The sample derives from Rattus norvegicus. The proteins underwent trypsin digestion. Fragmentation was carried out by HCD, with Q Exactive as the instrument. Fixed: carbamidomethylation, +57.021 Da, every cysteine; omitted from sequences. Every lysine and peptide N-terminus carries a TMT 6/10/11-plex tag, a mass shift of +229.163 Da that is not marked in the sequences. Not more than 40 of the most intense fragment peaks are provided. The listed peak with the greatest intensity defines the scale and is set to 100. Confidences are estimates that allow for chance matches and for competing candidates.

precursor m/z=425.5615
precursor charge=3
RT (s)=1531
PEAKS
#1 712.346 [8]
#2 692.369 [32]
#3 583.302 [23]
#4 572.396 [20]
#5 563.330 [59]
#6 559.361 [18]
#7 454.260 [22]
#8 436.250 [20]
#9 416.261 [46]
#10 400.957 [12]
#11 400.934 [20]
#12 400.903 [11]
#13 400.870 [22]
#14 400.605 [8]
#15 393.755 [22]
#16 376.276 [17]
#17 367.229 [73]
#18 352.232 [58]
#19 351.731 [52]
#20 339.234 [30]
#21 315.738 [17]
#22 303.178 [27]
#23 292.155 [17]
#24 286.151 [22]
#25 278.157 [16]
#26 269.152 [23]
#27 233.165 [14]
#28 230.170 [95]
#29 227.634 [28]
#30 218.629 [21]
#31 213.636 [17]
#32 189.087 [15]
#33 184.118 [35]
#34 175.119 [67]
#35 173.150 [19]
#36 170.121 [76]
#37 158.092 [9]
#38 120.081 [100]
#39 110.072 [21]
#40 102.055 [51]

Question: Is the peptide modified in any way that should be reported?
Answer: Modifications to report: none.

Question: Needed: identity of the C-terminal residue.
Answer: Arginine, R.

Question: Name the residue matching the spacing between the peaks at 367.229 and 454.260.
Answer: A difference of 87.031 is observed; it matches serine (S), residue mass 87.032.

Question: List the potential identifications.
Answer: HSEEFLQR
How sure: 0.99

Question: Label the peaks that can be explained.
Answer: 102.055 [E immonium]; 110.072 [H immonium]; 120.081 [F immonium]; 158.092 [y1-17]; 175.119 [y1]; 184.118 [b1^2]; 218.629 [b2-18^2]; 227.634 [b2^2]; 230.170 [tag ion]; 286.151 [y2-17]; 292.155 [b3^2]; 303.178 [y2]; 339.234 [a1]; 367.229 [b1]; 416.261 [y3]; 436.250 [b2-18]; 454.260 [b2]; 563.330 [y4]; 583.302 [b3]; 692.369 [y5]; 712.346 [b4]

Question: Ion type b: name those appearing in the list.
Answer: b1, b2, b3 and b4.